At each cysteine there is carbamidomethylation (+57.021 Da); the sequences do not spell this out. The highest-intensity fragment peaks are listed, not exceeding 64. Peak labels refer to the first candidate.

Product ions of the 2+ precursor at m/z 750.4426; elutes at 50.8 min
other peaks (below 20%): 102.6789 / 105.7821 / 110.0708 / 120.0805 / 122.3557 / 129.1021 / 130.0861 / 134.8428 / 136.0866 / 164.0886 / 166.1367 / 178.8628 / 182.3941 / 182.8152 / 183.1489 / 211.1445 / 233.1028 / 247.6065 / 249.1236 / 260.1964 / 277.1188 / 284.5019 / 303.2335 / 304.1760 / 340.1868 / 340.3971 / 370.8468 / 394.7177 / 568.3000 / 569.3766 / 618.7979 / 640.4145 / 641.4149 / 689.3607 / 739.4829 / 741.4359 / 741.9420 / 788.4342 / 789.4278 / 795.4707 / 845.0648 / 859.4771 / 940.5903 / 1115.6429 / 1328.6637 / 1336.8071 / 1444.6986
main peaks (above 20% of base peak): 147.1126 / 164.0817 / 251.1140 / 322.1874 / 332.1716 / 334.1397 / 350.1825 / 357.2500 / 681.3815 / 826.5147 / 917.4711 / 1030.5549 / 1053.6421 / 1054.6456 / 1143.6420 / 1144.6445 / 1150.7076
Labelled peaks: 110.0708 is immonium H, 129.1021 is y1-H2O+, 130.0861 is y1-NH3+, 136.0866 is a1+, 147.1126 is y1+, 164.0817 is b1+, 183.1489 is internal PL-CO, 211.1445 is internal PL, 233.1028 is b2-H2O+, 251.1140 is b2+, 260.1964 is y2+, 322.1874 is a3+, 332.1716 is b3-H2O+, 340.1868 is internal PLE, 350.1825 is b3+, 357.2500 is y3+, 394.7177 is b7++, 568.3000 is internal PLEVE, 681.3815 is internal PLEVEL, 689.3607 is b6+, 741.4359 is precursor-H2O++, 741.9420 is precursor-H2O++ M+1, 788.4342 is b7+, 917.4711 is b8+, 1030.5549 is b9+, 1115.6429 is a10+, 1143.6420 is b10+, 1150.7076 is y10+, 1336.8071 is y12+
Match: (+26)-HSVPLEVELLPLK
Reliability: 0.80
Competing matches: another sequence or form (confidence 0.20)

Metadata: The sample originates from Prevotella intermedia ATCC 25611 = DSM 20706. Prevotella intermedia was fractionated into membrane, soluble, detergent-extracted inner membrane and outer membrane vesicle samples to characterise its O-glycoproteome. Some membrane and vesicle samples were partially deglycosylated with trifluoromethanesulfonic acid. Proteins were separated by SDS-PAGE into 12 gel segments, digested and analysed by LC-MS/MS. The sample: strain: ATCC 25611. The sample was digested using trypsin. Acquisition was done on Orbitrap Fusion Lumos.